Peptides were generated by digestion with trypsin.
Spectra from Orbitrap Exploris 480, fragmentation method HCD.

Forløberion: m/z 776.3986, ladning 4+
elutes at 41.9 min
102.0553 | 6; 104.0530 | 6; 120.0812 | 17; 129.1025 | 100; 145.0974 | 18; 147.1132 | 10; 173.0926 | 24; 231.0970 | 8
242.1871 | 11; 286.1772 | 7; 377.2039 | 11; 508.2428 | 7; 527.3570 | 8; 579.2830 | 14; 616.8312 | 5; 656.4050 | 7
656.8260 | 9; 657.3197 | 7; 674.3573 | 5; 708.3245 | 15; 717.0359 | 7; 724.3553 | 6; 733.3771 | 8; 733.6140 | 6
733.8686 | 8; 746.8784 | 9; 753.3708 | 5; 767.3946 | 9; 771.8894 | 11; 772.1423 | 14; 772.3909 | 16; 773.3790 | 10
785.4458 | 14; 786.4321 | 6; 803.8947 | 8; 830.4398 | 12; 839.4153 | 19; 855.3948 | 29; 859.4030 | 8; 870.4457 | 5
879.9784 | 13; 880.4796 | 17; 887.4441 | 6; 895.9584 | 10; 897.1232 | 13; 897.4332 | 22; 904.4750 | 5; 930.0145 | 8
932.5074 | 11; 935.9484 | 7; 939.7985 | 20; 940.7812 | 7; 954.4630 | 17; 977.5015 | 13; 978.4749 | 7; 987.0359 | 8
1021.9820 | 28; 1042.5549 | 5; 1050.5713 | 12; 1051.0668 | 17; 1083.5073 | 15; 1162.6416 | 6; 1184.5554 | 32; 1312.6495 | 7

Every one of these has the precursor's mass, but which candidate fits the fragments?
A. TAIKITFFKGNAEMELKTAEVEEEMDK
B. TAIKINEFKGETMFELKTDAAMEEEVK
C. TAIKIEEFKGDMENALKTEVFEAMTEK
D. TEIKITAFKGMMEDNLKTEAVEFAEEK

The answer is C. Compare the matched b and y ions: 7 for A, 9 for B, 30 for C and 2 for D.

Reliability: 90%
Explained peaks: 147.1132 [y1]; 377.2039 [y3]; 508.2428 [y4]; 579.2830 [y5]; 708.3245 [y6]; 855.3948 [y7]; 954.4630 [y8]; 1083.5073 [y9]; 1184.5554 [y10]; 1312.6495 [y11]; 656.8260 [y11++]; 935.9484 [y16++]; 1021.9820 [y18++]; 724.3553 [y19+++]; 773.3790 [y20+++]; 859.4030 [y22+++]; 939.7985 [y24+++]; 977.5015 [y25+++]; 173.0926 [b2]; 286.1772 [b3]; 527.3570 [b5]; 656.4050 [b6]; 785.4458 [b7]; 932.5074 [b8]; 616.8312 [b11++]; 746.8784 [b13++]; 803.8947 [b14++]; 839.4153 [b15++]; 895.9584 [b16++]; 717.0359 [b19+++]; 129.1025 [y1-H2O]; 887.4441 [b16-NH3++]; 145.0974 [a2]; 771.8894 [parent-H2O++++]; 772.1423 [parent-NH3++++]; 231.0970 [int. TE]; 242.1871 [int. IK]; 102.0553 [imm(E)]; 104.0530 [imm(M)]; 120.0812 [imm(F)]; 772.3909 [parent-NH3++++ 13C]